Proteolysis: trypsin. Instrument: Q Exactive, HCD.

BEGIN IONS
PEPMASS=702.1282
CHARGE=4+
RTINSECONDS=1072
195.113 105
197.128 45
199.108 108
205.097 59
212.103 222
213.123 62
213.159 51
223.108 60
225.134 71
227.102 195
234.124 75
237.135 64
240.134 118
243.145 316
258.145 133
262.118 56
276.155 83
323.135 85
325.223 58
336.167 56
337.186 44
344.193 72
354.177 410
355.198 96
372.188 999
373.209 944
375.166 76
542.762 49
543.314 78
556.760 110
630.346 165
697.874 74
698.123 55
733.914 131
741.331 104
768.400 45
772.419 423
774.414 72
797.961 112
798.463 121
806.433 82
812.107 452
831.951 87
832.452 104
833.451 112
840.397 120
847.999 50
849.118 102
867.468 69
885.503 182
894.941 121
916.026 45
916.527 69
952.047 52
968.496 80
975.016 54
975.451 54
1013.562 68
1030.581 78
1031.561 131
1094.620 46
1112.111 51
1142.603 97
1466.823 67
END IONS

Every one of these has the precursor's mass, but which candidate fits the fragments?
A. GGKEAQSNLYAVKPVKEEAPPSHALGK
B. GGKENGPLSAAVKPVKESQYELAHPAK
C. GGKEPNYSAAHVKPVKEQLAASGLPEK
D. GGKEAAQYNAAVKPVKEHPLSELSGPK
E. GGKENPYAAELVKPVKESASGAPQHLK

C (GGKEPNYSAAHVKPVKEQLAASGLPEK). For the b and y ions, the match counts are 5 for A, 4 for B, 21 for C, 4 for D and 5 for E.

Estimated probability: 0.99
Fragment assignments: {"int PV": 197.13, "int EP-CO": 199.11, "int PN": 212.10, "b3-H2O": 225.13, "int EP": 227.10, "int HV": 237.14, "b3": 243.15, "y2-H2O": 258.15, "y2": 276.16, "int VKP": 325.22, "a4": 344.19, "b4-H2O": 354.18, "y3-H2O": 355.20, "b4": 372.19, "y3": 373.21, "int PNY": 375.17, "y5": 543.31, "b11²⁺": 556.76, "y6": 630.35, "prec-NH3⁴⁺": 697.87, "prec-NH3⁴⁺+i": 698.12, "y14²⁺": 733.91, "b15²⁺": 768.40, "y8": 772.42, "y15²⁺": 797.96, "y15²⁺+i": 798.46, "y23³⁺": 812.11, "b16²⁺": 832.45, "y9": 885.50, "y17²⁺": 916.03, "y17²⁺+i": 916.53, "b10": 975.45, "y10": 1013.56, "y20²⁺": 1030.58, "y21²⁺": 1112.11, "y11": 1142.60, "y14": 1466.82}